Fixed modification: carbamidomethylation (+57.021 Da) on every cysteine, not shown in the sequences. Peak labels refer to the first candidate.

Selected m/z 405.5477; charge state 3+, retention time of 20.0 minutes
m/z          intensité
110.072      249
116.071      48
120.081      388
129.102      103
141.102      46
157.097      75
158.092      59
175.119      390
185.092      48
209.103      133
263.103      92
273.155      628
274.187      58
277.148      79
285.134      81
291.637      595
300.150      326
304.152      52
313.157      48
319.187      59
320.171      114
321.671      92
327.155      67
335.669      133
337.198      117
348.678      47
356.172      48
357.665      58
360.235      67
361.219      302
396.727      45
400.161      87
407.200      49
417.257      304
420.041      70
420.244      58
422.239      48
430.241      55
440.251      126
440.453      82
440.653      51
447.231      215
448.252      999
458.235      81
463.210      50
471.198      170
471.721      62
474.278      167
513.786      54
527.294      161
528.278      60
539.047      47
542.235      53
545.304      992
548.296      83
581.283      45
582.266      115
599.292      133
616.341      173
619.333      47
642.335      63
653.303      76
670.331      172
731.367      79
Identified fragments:
175.119 y1 +R
274.187 y2 +V
361.219 y3 +S
448.252 y4 +S
545.304 y5 +P
273.155 y5(2+)
616.341 y6 +A
731.367 y7 +D
337.198 b3 +KAH
599.292 b5 +FD
300.150 b5(2+)
670.331 b6 +A
335.669 b6(2+)
158.092 y1-NH3
430.241 y4-H2O
527.294 y5-H2O
528.278 y5-NH3
319.187 b3-H2O
320.171 b3-NH3
581.283 b5-H2O
582.266 b5-NH3
291.637 b5-NH3(2+)
653.303 b6-NH3
327.155 b6-NH3(2+)
642.335 a6
157.097 int(PS-CO)
185.092 int(PS)
209.103 int(AH)
263.103 int(FD)
285.134 int(HF)
356.172 int(AHF)
400.161 int(HFD)
471.198 int(AHFD)
110.072 imm H
120.081 imm F
Top hit: KAHFDAPSSVR
Assignment confidence: secure
Modified residues: none | Monoisotopic mass: 1213.6204 Da | Error: +0.7 ppm | Matched intensity: 76% | Bonds covered: 8 of 10 | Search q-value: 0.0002 | Protein's organism: Phaffia rhodozyma

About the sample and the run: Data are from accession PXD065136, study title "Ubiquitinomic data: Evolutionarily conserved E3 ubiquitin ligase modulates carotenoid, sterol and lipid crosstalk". Species of origin: Phaffia rhodozyma. The sample: strain: CBS 6938; genotype: wild type; material: cells; time: 12 h culture; extract: K-ε-GG ubiquitin remnant peptide enrichment. Proteins were cut into peptides with trypsin. The instrument in this experiment was Q Exactive HF-X; ions were fragmented by HCD.